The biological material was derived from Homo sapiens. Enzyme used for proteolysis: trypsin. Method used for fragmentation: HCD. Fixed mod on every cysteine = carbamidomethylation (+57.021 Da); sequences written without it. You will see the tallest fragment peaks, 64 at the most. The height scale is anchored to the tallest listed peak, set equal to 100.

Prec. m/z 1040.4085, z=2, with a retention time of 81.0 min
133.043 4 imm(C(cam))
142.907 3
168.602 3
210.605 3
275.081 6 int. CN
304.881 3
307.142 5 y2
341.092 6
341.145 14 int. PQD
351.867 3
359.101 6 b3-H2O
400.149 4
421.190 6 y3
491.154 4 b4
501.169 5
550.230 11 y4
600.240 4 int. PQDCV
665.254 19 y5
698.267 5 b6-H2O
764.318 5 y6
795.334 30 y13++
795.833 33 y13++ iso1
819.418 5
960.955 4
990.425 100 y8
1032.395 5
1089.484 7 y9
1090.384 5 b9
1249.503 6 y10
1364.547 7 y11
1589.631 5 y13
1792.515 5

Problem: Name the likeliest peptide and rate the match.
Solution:
1) ESCNPQDCVPEVDENCK 0.99

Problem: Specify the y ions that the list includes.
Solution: y2, y3, y4, y5, y6, y8, y9, y10, y11 and y13.